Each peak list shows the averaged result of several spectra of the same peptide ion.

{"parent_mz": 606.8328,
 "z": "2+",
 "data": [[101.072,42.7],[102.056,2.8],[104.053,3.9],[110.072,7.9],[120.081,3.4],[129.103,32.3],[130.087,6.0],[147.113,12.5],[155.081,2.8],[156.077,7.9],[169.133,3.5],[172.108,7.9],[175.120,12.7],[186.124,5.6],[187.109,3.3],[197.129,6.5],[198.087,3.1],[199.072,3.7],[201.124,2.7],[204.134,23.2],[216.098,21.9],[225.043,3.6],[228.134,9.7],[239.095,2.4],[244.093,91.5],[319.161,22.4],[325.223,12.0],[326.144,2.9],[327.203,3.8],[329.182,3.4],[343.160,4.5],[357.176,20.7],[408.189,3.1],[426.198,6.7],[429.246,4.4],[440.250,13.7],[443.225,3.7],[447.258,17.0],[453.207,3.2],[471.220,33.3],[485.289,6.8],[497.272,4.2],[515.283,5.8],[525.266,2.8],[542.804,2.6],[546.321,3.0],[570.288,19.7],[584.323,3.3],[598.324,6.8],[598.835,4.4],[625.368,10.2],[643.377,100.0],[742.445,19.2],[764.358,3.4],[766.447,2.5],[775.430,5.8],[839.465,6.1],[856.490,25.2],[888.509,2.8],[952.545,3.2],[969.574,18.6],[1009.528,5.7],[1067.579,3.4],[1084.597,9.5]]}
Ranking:
#1 [+57.0215]-ADLNVPVKDGK | 0.99
Elemental formula: C52H89N15O18
Share of listed intensity explained: 87%
Backbone bonds with an ion: 10 of 10
Protein match: Phosphoglycerate kinase (pgk, P0A799)
Residues: 20-30
Organism: Escherichia coli
Stretches of unproven order: none
Peaks accounted for: 101.072: a1 | 129.103: y1-H2O | 130.087: y1-NH3 | 147.113: y1 | 169.133: VP-CO internal | 186.124: y2-H2O | 187.109: y2-NH3 | 197.129: VP internal | 204.134: y2 | 216.098: a2 | 228.134: LN internal | 244.093: b2 | 319.161: y3 | 325.223: PVK internal | 327.203: LNV internal | 329.182: a3 | 343.160: DLN internal | 357.176: b3 | 429.246: y4-H2O | 440.250: PVKD internal | 443.225: a4 | 447.258: y4 | 453.207: b4-H2O | 471.220: b4 | 485.289: y9++ | 497.272: PVKDG internal | 525.266: b10-NH3++ | 542.804: y10++ | 546.321: y5 | 570.288: b5 | 598.324: prec-NH3++ | 598.835: prec-NH3++ isotope | 625.368: y6-H2O | 643.377: y6 | 742.445: y7 | 839.465: y8-NH3 | 856.490: y8 | 952.545: y9-NH3 | 969.574: y9 | 1009.528: b9 | 1067.579: y10-NH3 | 1084.597: y10

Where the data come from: Material from Escherichia coli was analysed. Ions fragmented via HCD.